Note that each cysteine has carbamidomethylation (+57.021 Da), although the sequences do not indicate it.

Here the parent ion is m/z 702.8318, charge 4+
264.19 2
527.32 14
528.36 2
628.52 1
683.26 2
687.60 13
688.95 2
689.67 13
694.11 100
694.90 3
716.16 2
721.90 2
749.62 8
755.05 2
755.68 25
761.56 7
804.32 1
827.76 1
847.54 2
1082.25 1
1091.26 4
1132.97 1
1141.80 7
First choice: KSQVQESVSNDTM(+31.99)VKPDSSTTPTPGR, very low, 35%
Peak annotations: 527.32 y5, 694.11 b19+++, 1091.26 b20++, 1141.80 b21++, 761.56 b21+++, 755.68 b21-H2O+++ or b21-NH3+++, 528.36 y5 isotope

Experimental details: Species of origin: Arabidopsis thaliana. Recorded for this sample: material: recombinant phototropin2 protein; genotype: kinase-dead Phot2 (Phot2-DN). Digestion enzyme: trypsin. Note that the data were acquired on LTQ Orbitrap with CID fragmentation. Fragment m/z values are accurate only to about 0.5.